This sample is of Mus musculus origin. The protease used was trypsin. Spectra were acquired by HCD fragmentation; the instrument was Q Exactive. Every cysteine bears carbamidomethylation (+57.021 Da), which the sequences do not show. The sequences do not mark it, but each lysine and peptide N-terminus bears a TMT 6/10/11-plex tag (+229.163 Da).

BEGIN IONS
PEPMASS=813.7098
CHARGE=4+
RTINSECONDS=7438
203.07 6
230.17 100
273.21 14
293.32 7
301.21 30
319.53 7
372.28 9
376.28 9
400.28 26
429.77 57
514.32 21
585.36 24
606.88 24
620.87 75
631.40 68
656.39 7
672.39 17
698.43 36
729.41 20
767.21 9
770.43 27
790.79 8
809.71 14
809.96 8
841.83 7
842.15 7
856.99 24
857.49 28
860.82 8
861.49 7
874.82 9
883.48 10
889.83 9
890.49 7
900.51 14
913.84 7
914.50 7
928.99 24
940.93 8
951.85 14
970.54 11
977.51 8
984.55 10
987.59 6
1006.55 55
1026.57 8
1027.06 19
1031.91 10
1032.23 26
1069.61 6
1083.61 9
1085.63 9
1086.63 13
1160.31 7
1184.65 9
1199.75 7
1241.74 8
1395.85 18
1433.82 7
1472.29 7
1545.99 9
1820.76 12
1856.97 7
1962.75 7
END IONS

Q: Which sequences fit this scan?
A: AVNASGPGKPSDTSEPVLVEARPGTK
Match confidence: 0.99

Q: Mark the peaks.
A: 376.28 -> y1 | 631.40 -> y4 | 429.77 -> y6++ | 987.59 -> y7 | 1395.85 -> y11 | 698.43 -> y11++ | 856.99 -> y14++ | 914.50 -> y15++ | 1006.55 -> y17++ | 860.82 -> y21+++ | 889.83 -> y22+++ | 984.55 -> y25+++ | 301.21 -> b1 | 400.28 -> b2 | 514.32 -> b3 | 585.36 -> b4 | 672.39 -> b5 | 729.41 -> b6 | 883.48 -> b8 | 620.87 -> b9++ | 770.43 -> b12++ | 1856.97 -> b15 | 928.99 -> b15++ | 977.51 -> b16++ | 1027.06 -> b17++ | 1083.61 -> b18++ | 1069.61 -> y8-NH3 | 273.21 -> a1 | 372.28 -> a2 | 230.17 -> tag ion | 857.49 -> y14++ isotope

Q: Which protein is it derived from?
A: Myomesin 2 (Myom2, Q14BI5), residues 889 to 914.

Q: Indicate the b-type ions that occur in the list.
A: b1, b2, b3, b4, b5, b6, b8, b9, b12, b15, b16, b17 and b18.

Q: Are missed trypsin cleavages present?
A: Count: 0.

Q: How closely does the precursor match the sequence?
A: Error -0.9 ppm vs. calculated m/z 813.7105.